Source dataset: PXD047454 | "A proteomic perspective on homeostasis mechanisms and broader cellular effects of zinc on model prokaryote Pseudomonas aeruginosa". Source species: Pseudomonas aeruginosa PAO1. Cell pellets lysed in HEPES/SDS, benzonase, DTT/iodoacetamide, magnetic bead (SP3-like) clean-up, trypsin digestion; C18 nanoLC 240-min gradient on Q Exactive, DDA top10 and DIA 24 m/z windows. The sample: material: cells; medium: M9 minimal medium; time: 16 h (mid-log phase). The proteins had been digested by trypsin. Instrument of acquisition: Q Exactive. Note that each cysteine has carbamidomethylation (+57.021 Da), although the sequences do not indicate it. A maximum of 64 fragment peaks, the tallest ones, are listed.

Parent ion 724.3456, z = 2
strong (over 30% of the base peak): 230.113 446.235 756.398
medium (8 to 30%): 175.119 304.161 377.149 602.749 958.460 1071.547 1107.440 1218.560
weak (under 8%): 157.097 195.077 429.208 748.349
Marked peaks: 756.40 is y7, 446.24 is y4, 230.11 is b2, 958.46 is y9, 377.15 is b3, 1071.55 is y10, 175.12 is y1, 429.21 is y4-NH3
Interpretation: TQM[+15.9949]LSDPNVPSSR
ID confidence: confident, 99%
Cleavages seen: 6 of 12; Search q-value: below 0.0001; Species: Pseudomonas aeruginosa; Neutral mass: 1446.677 Da